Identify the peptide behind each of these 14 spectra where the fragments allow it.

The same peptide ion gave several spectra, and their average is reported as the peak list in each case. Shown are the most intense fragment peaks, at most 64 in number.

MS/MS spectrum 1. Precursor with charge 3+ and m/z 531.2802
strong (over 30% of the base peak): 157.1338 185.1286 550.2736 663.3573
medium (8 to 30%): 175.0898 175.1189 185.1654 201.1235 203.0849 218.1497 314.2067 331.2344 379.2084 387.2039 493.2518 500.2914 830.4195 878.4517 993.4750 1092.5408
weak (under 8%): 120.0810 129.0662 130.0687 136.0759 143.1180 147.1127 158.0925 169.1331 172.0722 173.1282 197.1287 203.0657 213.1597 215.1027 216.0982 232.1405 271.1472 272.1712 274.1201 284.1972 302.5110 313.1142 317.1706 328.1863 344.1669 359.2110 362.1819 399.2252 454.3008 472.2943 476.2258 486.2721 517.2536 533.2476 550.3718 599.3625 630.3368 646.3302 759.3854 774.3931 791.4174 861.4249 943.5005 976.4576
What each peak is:
- y1 +R, 175.1189
- y2 +G, 232.1405
- y3 +F, 379.2084
- y4 +N, 493.2518
- y5 +G, 550.2736
- y6 +I, 663.3573
- y7 +Q, 791.4174
- y8 +S, 878.4517
- y9 +D, 993.4750
- y10 +V, 1092.5408
- b2 +AI, 185.1286
- b4 +MA, 387.2039
- b5 +L, 500.2914
- b6 +V, 599.3625
- y1-NH3, 158.0925
- y3-NH3, 362.1819
- y4-NH3, 476.2258
- y5-NH3, 533.2476
- y6-NH3, 646.3302
- y7-NH3, 774.3931
- y8-NH3, 861.4249
- y9-NH3, 976.4576
- a2, 157.1338
- a4, 359.2110
- a5, 472.2943
- int GN, 172.0722
- int MA-CO, 175.0898
- int LV-CO, 185.1654
- int DS, 203.0657
- int MA, 203.0849
- int LV, 213.1597
- int VD, 215.1027
- int SQ, 216.0982
- int ALV, 284.1972
- int LVD, 328.1863
- int ALVD, 399.2252
- imm F, 120.0810
Rank 1: AIMALVDSQIGNFGR [near certain, 99%]
Molecular formula: C69H114N20O21S
Backbone bonds with an ion: 12 of 14

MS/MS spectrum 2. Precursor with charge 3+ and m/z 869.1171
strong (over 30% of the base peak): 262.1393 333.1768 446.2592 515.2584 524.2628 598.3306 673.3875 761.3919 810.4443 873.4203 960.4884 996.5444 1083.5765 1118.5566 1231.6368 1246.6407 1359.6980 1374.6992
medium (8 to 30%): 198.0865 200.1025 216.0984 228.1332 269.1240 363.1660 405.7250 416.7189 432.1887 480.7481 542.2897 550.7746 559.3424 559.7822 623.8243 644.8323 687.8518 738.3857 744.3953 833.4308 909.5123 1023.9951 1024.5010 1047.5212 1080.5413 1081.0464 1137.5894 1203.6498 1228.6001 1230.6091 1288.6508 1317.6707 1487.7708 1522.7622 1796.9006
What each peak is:
- y2 +DK, 262.1393
- y3 +A, 333.1768
- y4 +I, 446.2592
- y5 +I, 559.3424
- y6 +N, 673.3875
- y7 +H, 810.4443
- y7++, 405.7250
- y8 +V, 909.5123
- y9 +S, 996.5444
- y10 +S, 1083.5765
- y10++, 542.2897
- y11 +Y, 1246.6407
- y11++, 623.8243
- y12 +A, 1317.6707
- y13 +G, 1374.6992
- y13++, 687.8518
- y14 +L, 1487.7708
- y14++, 744.3953
- b6, 598.3306
- b7 +Y, 761.3919
- b8++ +A, 416.7189
- b9 +Q, 960.4884
- b9++, 480.7481
- b10 +S, 1047.5212
- b10++, 524.2628
- b11 +A, 1118.5566
- b11++, 559.7822
- b12 +L, 1231.6368
- b13 +G, 1288.6508
- b13++, 644.8323
- b14 +A, 1359.6980
- b15 +Y, 1522.7622
- b20++, 1023.9951
- b21++ +I, 1080.5413
- b10-H2O++, 515.2584
- b11-H2O++, 550.7746
- a3, 216.0984
- a12, 1203.6498
- int AQ, 200.1025
- int NI, 228.1332
- int YAQ, 363.1660
- b20++ isotope, 1024.5010
- b21++ isotope, 1081.0464
Rank 1: AGDRVVYAQSALGAYSSVHNIIADK [near certain, 99%]
Molecular formula: C114H181N33O37
Backbone bonds with an ion: 18 of 24

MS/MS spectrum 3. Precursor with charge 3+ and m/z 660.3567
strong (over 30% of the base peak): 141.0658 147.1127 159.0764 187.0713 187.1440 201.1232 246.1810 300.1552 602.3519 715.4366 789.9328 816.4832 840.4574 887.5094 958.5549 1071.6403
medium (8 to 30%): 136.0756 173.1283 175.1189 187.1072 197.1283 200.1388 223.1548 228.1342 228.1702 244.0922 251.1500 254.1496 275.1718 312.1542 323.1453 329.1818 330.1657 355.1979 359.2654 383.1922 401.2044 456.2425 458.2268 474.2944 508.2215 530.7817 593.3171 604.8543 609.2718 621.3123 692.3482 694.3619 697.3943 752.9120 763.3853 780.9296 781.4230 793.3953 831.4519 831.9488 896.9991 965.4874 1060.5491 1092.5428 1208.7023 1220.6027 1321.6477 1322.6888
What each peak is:
- y1 +K, 147.1127
- y2 +V, 246.1810
- y3 +I, 359.2654
- y4 +D, 474.2944
- y6 +GA, 602.3519
- y7 +I, 715.4366
- y8 +T, 816.4832
- y10 +AA, 958.5549
- y11 +L, 1071.6403
- y12 +H, 1208.7023
- y12++, 604.8543
- y14++ +AN, 697.3943
- y16++ +GQ, 789.9328
- y17++ +T, 840.4574
- y18++ +L, 896.9991
- b2 +AD, 187.0713
- b3 +L, 300.1552
- b4 +T, 401.2044
- b5 +G, 458.2268
- b11, 1092.5428
- y2-H2O, 228.1702
- y15-NH3++, 752.9120
- y16-H2O++, 780.9296
- y16-NH3++, 781.4230
- y17-H2O++, 831.4519
- y17-NH3++, 831.9488
- b4-H2O, 383.1922
- a2, 159.0764
- int HL-CO, 223.1548
- int GAD, 244.0922
- int HL, 251.1500
- int DLT-H2O, 312.1542
- int ANH, 323.1453
- int DLT, 330.1657
Rank 1: ADLTGQANHLAATIGADIVK [near certain, 99%]
Molecular formula: C85H143N25O29
Backbone bonds with an ion: 16 of 19

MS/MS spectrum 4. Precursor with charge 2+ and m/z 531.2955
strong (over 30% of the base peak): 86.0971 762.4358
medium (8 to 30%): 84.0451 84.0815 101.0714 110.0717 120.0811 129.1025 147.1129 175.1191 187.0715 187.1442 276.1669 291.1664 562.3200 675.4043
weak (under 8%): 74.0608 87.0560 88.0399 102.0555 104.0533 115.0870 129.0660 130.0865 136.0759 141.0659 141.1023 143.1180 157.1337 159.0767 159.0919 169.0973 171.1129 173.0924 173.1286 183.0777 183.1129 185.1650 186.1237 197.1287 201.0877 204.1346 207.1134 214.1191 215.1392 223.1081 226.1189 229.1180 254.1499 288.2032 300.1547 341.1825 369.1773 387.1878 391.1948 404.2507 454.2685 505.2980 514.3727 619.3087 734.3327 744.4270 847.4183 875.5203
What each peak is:
- y1 +K, 147.1129
- y2 +G, 204.1346
- y3 +S, 291.1664
- y4 +L, 404.2507
- y5 +T, 505.2980
- y6 +G, 562.3200
- y7 +L, 675.4043
- y8 +S, 762.4358
- y9 +I, 875.5203
- b2 +AD, 187.0715
- b3 +I, 300.1547
- b4 +S, 387.1878
- y1-H2O, 129.1025
- y1-NH3, 130.0865
- y2-H2O, 186.1237
- y8-H2O, 744.4270
- b4-H2O, 369.1773
- a2, 159.0767
- int LG-CO, 143.1180
- int LG, 171.1129
- int TL-CO, 187.1442
- int TL-H2O, 197.1287
- int TL, 215.1392
- int DI, 229.1180
- imm T, 74.0608
- imm K-NH3, 84.0815
- imm L/I, 86.0971
- imm D, 88.0399
Rank 1: ADISLGTLSGK [near certain, 99%]
Molecular formula: C45H80N12O17
Backbone bonds with an ion: 9 of 10

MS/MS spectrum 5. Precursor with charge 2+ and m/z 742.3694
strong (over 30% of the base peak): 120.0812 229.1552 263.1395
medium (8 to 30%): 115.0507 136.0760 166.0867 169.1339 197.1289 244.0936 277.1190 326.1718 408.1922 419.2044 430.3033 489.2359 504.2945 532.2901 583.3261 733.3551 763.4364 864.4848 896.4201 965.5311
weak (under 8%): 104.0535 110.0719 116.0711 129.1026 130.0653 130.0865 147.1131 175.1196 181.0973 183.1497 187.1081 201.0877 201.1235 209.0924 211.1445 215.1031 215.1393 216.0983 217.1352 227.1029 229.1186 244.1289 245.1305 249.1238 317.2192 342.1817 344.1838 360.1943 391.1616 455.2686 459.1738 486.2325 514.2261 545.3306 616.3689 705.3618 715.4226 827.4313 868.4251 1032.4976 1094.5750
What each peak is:
- y1 +K, 147.1131
- y3 +GL, 317.2192
- y4 +L, 430.3033
- y5 +D, 545.3306
- y6 +A, 616.3689
- y7 +F, 763.4364
- y8 +T, 864.4848
- y9 +T, 965.5311
- y10 +E, 1094.5750
- y1-H2O, 129.1026
- y1-NH3, 130.0865
- a2, 215.1031
- imm F, 120.0812
Rank 1: (+42.01)-AEFETTFADLGLK [near certain, 99%]
Molecular formula: C68H102N14O23
Backbone bonds with an ion: 9 of 12

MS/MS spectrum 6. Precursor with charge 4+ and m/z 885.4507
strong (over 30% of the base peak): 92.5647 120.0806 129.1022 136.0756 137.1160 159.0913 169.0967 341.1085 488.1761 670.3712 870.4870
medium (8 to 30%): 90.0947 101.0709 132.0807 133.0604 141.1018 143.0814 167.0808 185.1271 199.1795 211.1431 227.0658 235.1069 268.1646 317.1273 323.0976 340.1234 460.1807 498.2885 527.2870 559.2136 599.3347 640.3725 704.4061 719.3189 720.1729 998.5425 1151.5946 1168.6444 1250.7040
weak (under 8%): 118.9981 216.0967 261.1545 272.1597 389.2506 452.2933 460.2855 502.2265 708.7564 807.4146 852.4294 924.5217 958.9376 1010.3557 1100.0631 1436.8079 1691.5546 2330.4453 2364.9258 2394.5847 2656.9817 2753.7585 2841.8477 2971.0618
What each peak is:
- y3 +GGK, 261.1545
- y4 +K, 389.2506
- y5 +A, 460.2855
- y7 +PF, 704.4061
- y8 +C, 807.4146
- b2 +AA, 143.0814
- y1-H2O, 129.1022
- imm Q, 101.0709
- imm F, 120.0806
- imm Y, 136.0756
Rank 1: AAPSYEELSNSQELLETGIKVIDLMCPFAKGGK [toss-up, 60%]

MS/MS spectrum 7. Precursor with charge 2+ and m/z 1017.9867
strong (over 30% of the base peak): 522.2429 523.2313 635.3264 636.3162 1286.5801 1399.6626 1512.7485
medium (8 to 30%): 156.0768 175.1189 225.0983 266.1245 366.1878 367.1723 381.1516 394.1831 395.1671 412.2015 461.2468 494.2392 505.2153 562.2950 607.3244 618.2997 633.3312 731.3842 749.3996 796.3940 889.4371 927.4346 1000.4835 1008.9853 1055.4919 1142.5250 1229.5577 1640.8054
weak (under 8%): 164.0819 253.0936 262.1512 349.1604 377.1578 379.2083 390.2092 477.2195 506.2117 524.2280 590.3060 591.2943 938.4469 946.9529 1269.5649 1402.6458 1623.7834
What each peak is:
- y1 +R, 175.1189
- y2 +S, 262.1512
- y3 +Q, 390.2092
- y4 +A, 461.2468
- y5 +T, 562.2950
- y6 +A, 633.3312
- y7 +Y, 796.3940
- y8 +M, 927.4346
- y9 +Q, 1055.4919
- y10 +S, 1142.5250
- y11 +S, 1229.5577
- y12 +G, 1286.5801
- y13 +I, 1399.6626
- y14 +I, 1512.7485
- y15 +Q, 1640.8054
- y16++ +H, 889.4371
- y17++ +N(+0.98), 946.9529
- b4, 395.1671
- b5 +Q, 523.2313
- b6 +I, 636.3162
- b7 +I, 749.3996
- b13, 1402.6458
- y15-NH3, 1623.7834
- b4-H2O, 377.1578
- b5-H2O, 505.2153
- b6-H2O, 618.2997
- b7-H2O, 731.3842
- a4, 367.1723
- prec-H2O++, 1008.9853
- int N(+0.98)H-CO, 225.0983
- int N(+0.98)H, 253.0936
- int HQ, 266.1245
- int HQI, 379.2083
- int N(+0.98)HQ, 381.1516
- int N(+0.98)HQI, 494.2392
- b5-H2O isotope, 506.2117
- b5 isotope, 524.2280
Rank 1: AAN(+0.98)HQIIGSSQMYATAQSR [near certain, 99%]
Molecular formula: C84H135N27O30S
Backbone bonds with an ion: 17 of 18

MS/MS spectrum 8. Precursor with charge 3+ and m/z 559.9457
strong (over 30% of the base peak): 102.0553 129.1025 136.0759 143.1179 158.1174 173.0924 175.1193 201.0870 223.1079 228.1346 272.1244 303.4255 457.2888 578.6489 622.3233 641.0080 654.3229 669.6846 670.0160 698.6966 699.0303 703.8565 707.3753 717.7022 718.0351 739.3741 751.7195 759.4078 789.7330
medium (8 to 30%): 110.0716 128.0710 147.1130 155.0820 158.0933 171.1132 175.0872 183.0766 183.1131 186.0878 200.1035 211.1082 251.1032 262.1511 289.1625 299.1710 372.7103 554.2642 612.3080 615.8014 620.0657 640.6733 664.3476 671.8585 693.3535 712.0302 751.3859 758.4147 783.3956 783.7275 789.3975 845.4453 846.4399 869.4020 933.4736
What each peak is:
- y1 +R, 175.1193
- y6++, 372.7103
- y9++ +M(+15.99)TD, 554.2642
- y11++ +SI, 654.3229
- y12++ +V, 703.8565
- y13++ +A, 739.3741
- b2 +AE, 201.0870
- b3 +A, 272.1244
- y1-NH3, 158.0933
- y11-CH4SO++, 622.3233
- y12-CH4SO++, 671.8585
- y13-CH4SO++, 707.3753
- b2-H2O, 183.0766
- a2, 173.0924
- imm E, 102.0553
Rank 1: AEAVSIM(+15.99)TDAVRQDR [very likely, 90%]
Molecular formula: C67H116N22O26S
Backbone bonds with an ion: 6 of 14

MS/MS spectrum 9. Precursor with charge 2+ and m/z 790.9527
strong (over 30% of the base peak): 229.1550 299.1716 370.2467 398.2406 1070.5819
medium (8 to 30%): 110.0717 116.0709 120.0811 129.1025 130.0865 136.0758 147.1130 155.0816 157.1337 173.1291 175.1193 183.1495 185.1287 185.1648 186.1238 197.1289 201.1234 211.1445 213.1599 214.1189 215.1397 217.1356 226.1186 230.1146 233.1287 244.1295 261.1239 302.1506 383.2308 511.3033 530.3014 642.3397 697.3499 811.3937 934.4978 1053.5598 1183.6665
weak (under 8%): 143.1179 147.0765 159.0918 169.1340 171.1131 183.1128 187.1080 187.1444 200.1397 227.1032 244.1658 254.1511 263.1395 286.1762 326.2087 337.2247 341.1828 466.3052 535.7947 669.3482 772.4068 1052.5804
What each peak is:
- y1 +K, 147.1130
- y4 +HNL, 511.3033
- y5 +M, 642.3397
- y9++, 535.7947
- y10 +I, 1183.6665
- b2 +AI, 185.1287
- b3 +N, 299.1716
- b4 +V, 398.2406
- y1-H2O, 129.1025
- y1-NH3, 130.0865
- a2, 157.1337
- a4, 370.2467
- int IP-CO, 183.1495
- int VI-CO, 185.1648
- int NV-CO, 186.1238
- int IP, 211.1445
- int VI, 213.1599
- int NV, 214.1189
- int PFALMH, 697.3499
- imm H, 110.0717
- imm F, 120.0811
Rank 1: AINVIPFALMHNLK [near certain, 99%]
Molecular formula: C74H121N19O17S
Backbone bonds with an ion: 7 of 13

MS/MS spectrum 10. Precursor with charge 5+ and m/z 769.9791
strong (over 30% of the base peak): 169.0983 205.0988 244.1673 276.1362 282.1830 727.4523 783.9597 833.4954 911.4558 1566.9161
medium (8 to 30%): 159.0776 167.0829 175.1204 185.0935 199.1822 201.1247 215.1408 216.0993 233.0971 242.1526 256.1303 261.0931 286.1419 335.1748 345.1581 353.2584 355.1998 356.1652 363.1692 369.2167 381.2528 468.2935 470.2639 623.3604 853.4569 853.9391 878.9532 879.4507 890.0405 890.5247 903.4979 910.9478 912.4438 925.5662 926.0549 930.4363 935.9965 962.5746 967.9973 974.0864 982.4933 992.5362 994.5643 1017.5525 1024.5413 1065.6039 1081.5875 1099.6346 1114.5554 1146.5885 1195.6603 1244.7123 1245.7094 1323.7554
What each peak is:
- y1 +R, 175.1204
- b3 +ADV, 286.1419
- b5 +LA, 470.2639
- b10, 994.5643
- b11 +A, 1065.6039
- a2, 159.0776
Rank 1: ADVLAKPAVEAVENGDIQFVPKQYENMYFSWMR [toss-up, 60%]

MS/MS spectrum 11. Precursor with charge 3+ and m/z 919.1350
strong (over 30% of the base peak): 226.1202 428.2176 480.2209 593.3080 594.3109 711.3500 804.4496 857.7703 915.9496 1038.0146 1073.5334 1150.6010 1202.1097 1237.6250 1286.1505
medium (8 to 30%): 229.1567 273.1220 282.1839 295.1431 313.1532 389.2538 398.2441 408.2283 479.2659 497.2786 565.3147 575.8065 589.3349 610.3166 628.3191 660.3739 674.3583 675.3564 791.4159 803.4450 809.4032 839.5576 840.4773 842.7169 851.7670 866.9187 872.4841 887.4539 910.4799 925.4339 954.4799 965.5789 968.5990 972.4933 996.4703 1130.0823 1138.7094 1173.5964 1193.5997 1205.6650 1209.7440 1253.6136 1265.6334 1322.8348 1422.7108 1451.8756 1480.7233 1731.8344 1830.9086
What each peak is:
- y3 +NKK, 389.2538
- y5 +AE, 589.3349
- y6 +A, 660.3739
- y7 +M, 791.4159
- y8 +Y, 954.4799
- y10 +PV, 1150.6010
- y10++, 575.8065
- y11 +D, 1265.6334
- y13 +SQ, 1480.7233
- y14++ +H, 809.4032
- y16 +GG, 1731.8344
- y17 +V, 1830.9086
- y17++, 915.9496
- y18++ +I, 972.4933
- y19++ +M, 1038.0146
- y20++ +A, 1073.5334
- y21++ +L, 1130.0823
- y22++ +S, 1173.5964
- y23++ +G, 1202.1097
- y24++ +A, 1237.6250
- y25++ +P, 1286.1505
- y25+++, 857.7703
- b3 +ALP, 282.1839
- b6 +AGS, 497.2786
- y23-NH3++, 1193.5997
- b6-H2O, 479.2659
- int PAG, 226.1202
- int PAGS, 313.1532
Rank 1: ALPAGSLAMIVGGHSQDPVYMAAENKK [near certain, 99%]
Molecular formula: C120H195N33O37S2
Backbone bonds with an ion: 19 of 26

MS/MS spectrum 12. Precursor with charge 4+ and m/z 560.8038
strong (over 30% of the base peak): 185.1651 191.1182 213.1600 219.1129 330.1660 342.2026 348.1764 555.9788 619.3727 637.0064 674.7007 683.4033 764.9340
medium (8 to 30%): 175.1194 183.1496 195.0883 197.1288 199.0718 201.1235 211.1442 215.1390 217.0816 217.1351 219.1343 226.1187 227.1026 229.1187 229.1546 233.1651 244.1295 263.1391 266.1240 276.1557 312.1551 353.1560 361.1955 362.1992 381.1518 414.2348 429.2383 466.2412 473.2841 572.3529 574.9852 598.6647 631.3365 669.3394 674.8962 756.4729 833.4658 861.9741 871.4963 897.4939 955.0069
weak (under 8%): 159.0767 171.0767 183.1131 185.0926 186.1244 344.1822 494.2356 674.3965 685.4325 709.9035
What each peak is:
- y1 +R, 175.1194
- y4 +GQL, 473.2841
- y5 +V, 572.3529
- y6 +I, 685.4325
- y7 +A, 756.4729
- y8 +D, 871.4963
- y11++ +PLR, 619.3727
- y12++ +Q, 683.4033
- y13++ +Y, 764.9340
- y14++ +H, 833.4658
- y14+++, 555.9788
- y15++ +G, 861.9741
- y15+++, 574.9852
- y16++ +A, 897.4939
- y16+++, 598.6647
- y17++ +D, 955.0069
- y17+++, 637.0064
- y18+++ +L, 674.7007
- b2 +AF, 219.1129
- y12-H2O++, 674.3965
- a2, 191.1182
- int PL-CO, 183.1496
- int IV-CO, 185.1651
- int GH, 195.0883
- int LD-CO, 201.1235
- int PL, 211.1442
- int IV, 213.1600
- int QP, 226.1187
- int LD, 229.1187
- int AGH, 266.1240
- int DAGH, 381.1518
Rank 1: AFLDAGHYQPLRDAIVGQLR [near certain, 99%]
Molecular formula: C101H158N30O28
Backbone bonds with an ion: 14 of 19

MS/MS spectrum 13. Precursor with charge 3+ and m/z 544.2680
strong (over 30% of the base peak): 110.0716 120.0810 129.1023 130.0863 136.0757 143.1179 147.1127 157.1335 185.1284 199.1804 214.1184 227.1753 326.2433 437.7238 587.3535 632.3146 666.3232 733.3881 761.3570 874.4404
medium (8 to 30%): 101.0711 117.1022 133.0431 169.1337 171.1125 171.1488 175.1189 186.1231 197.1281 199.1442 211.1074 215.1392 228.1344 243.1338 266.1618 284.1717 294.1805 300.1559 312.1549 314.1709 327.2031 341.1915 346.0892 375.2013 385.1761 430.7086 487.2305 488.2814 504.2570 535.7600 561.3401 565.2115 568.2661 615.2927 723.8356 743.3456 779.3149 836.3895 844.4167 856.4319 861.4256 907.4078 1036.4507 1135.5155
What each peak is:
- y1 +R, 175.1189
- y5, 779.3149
- y6 +K, 907.4078
- y7 +E, 1036.4507
- y8 +V, 1135.5155
- y8++, 568.2661
- y10++ +PV, 666.3232
- y11++ +D, 723.8356
- b2 +AL, 185.1284
- b3 +D, 300.1559
- a2, 157.1335
- imm C(cam), 133.0431
Rank 1: ALDPVVEKEEWC(+57.02)R [very likely, 90%]
Molecular formula: C71H111N19O23S
Backbone bonds with an ion: 7 of 12

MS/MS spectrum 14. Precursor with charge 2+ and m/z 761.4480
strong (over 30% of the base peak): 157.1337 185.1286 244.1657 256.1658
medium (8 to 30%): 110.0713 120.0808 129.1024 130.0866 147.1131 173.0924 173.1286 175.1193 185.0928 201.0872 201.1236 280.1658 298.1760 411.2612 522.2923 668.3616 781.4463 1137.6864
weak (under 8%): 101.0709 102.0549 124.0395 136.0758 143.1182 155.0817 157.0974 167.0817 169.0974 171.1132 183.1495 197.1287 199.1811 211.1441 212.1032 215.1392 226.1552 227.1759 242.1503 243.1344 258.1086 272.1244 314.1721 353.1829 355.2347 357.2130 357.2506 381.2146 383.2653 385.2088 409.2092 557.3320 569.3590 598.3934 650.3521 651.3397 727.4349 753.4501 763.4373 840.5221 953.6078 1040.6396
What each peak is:
- y1 +K, 147.1131
- y2 +P, 244.1657
- y3 +L, 357.2506
- y5 +QL, 598.3934
- y6 +E, 727.4349
- y7 +L, 840.5221
- y8 +L, 953.6078
- y9 +S, 1040.6396
- y10 +P, 1137.6864
- b2 +AL, 185.1286
- b3 +A, 256.1658
- b4 +E, 385.2088
- y1-H2O, 129.1024
- y1-NH3, 130.0866
- y2-H2O, 226.1552
- a2, 157.1337
- a4, 357.2130
- int PS-CO, 157.0974
- int PS-H2O, 167.0817
- int AE-CO, 173.0924
- int SL-CO, 173.1286
- int LP-CO, 183.1495
- int PS, 185.0928
- int LL-CO, 199.1811
- int AE, 201.0872
- int SL, 201.1236
- int LP, 211.1441
- int LE-CO, 215.1392
- int LL, 227.1759
- int QL, 242.1503
- int LE, 243.1344
- int EQ, 258.1086
- int PSL-H2O, 280.1658
- int PSL, 298.1760
- int LAE, 314.1721
- int QLL, 355.2347
- int PSLL, 411.2612
- int PSLLEQ, 668.3616
- imm Q, 101.0709
- imm E, 102.0549
Rank 1: ALAEPSLLEQLLPK [near certain, 99%]
Molecular formula: C70H120N16O21
Backbone bonds with an ion: 11 of 13

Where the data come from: The sample originates from Escherichia coli. The peptide ions were fragmented by HCD.